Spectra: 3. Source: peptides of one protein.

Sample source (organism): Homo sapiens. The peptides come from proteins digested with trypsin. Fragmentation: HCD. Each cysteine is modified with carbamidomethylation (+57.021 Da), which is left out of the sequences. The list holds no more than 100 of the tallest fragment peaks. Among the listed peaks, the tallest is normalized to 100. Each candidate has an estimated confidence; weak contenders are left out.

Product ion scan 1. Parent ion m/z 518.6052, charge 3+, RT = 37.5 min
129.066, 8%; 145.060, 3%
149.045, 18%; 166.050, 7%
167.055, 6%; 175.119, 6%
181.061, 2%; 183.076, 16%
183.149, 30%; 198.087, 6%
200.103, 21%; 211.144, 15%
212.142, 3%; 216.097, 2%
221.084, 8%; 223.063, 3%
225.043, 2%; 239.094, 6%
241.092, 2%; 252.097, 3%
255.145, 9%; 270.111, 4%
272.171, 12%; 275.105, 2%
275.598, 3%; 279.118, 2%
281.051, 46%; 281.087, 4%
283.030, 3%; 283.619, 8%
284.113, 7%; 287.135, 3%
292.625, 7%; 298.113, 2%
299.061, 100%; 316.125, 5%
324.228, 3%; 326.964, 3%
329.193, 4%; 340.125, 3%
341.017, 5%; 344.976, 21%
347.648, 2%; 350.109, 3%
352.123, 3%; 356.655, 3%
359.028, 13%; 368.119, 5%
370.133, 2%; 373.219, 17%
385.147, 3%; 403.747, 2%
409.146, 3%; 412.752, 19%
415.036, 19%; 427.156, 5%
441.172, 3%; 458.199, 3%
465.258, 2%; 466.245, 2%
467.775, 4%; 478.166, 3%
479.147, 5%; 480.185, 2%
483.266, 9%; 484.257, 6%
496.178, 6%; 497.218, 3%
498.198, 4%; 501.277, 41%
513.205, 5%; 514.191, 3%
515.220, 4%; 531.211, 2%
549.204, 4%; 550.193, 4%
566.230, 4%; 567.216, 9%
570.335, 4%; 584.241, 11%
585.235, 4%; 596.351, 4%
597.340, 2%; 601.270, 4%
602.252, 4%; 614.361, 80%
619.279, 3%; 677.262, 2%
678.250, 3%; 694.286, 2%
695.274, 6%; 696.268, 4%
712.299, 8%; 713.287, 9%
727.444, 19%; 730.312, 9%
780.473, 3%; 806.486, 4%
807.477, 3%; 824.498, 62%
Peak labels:
145.06: SG internal
175.12: y1
183.08: b2-NH3
183.15: PL-CO internal
198.09: QS-H2O internal
200.10: b2
211.14: PL internal
216.10: QS internal
255.15: y2-NH3
270.11: b3-NH3
272.17: y2
287.14: b3
316.13: SGNG internal
324.23: PLL internal
373.22: y3
403.75: y7-H2O^2
412.75: y7^2
441.17: b5-NH3
458.20: b5
467.78: y8-H2O^2
483.27: y4-H2O
498.20: b6-NH3
501.28: y4
515.22: b6
584.24: b7-H2O
596.35: y5-H2O
597.34: y5-NH3
602.25: b7
614.36: y5
712.30: b8-H2O
713.29: b8-NH3
727.44: y6
730.31: b8
806.49: y7-H2O
807.48: y7-NH3
824.50: y7
Sequences that fit: {"AQSGNGSQPLLQTPR": "99%"}

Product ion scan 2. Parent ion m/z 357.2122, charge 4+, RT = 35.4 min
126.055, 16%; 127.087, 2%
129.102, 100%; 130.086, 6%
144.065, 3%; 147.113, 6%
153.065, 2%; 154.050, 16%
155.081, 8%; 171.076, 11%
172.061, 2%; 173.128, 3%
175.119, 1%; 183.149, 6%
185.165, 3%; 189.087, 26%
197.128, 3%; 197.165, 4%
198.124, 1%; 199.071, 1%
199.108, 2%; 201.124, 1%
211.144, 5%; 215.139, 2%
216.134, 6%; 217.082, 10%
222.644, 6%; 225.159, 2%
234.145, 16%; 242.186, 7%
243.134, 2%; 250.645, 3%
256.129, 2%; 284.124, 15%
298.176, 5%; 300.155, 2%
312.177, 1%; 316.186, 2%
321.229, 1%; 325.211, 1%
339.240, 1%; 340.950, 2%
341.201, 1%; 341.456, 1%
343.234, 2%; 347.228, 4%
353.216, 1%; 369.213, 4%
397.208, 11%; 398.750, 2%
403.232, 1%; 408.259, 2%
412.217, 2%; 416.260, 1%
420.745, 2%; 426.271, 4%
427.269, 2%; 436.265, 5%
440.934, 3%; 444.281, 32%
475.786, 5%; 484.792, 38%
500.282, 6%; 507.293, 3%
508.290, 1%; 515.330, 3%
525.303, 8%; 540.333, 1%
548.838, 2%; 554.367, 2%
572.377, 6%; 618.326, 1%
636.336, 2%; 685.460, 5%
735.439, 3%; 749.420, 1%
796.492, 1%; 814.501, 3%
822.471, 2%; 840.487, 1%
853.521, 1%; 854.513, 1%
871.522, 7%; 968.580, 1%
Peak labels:
127.09: PG-CO internal
129.10: y1-H2O
130.09: y1-NH3
147.11: y1
155.08: PG internal
173.13: LS-CO internal
183.15: PL-CO internal
189.09: a2
199.07: b2-H2O
201.12: LS internal
211.14: PL internal
215.14: EL-CO internal
216.13: y2-H2O
217.08: b2
222.64: y4^2
234.15: y2
242.19: LK internal
243.13: EL internal
284.12: PGE internal
298.18: PLS internal
300.16: GEL internal
339.24: LKP internal
343.23: y6^2
347.23: y3
397.21: PGEL internal
398.75: y7-H2O^2
412.22: KPGE internal
426.27: y4-H2O
436.27: y8^2
444.28: y4
475.79: y9-H2O^2
484.79: y9^2
525.30: PGELK internal
548.84: y10^2
554.37: y5-H2O
572.38: y5
685.46: y6
796.49: y7-H2O
814.50: y7
853.52: y8-H2O
871.52: y8
968.58: y9
Sequences that fit: {"SELKPGELKPLSK": "99%"}

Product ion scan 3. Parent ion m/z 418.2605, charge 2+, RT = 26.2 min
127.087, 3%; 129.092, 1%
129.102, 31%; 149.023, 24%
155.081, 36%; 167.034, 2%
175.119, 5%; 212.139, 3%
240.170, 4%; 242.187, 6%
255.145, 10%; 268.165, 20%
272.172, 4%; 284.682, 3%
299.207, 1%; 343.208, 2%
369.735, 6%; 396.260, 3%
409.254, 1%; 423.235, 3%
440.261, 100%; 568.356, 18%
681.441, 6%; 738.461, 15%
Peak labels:
127.09: a2
155.08: b2
175.12: y1
240.17: a3
242.19: LK internal
255.15: y2-NH3
268.17: b3
272.17: y2
284.68: y5^2
299.21: GLK internal
343.21: y3
369.74: y7^2
396.26: b4
409.25: precursor-H2O^2
423.24: y4-NH3
440.26: y4
568.36: y5
681.44: y6
738.46: y7
Sequences that fit: {"PGLKPAPR": "99%"}

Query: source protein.
Protein sprouty homolog 2 (SPRY2, O43597).

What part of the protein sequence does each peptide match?
AQSGNGSQPLLQTPR (5-19), PGLKPAPR (65-72), SELKPGELKPLSK (156-168).

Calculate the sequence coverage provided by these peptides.
Residue count: 36 covered of 315 total (11%).